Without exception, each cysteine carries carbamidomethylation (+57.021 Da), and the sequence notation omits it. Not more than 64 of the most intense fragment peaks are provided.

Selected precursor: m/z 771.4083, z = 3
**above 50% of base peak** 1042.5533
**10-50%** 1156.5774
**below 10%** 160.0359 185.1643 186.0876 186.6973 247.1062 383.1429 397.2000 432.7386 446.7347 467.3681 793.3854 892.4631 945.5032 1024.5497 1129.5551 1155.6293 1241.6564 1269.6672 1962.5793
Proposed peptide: GQPREPQVYTLPPSRDELTK as its M+1 isotope, highly likely, 90%
Modified residues: none
Molecular formula: C101H163N29O33
Share of listed intensity explained: 82%
Bond coverage: 6 of 19
Observed mass: 2311.203 Da (M+1 peak)
Peak labels: 186.0876 [b2]; 397.2000 [b7^2]; 446.7347 [b8^2]; 793.3854 [b7]; 892.4631 [b8]; 945.5032 [y8]; 1024.5497 [y9-18]; 1042.5533 [y9]; 1155.6293 [y10]; 1156.5774 [b10]; 1241.6564 [a11]; 1269.6672 [b11]

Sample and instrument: This sample is of Homo sapiens origin. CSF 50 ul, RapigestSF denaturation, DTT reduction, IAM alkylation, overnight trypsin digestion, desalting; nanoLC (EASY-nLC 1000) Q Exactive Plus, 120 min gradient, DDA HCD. The sample was digested using trypsin. Peaks come from MaxQuant's processed lists, in which most multiply charged fragments are given as 1+.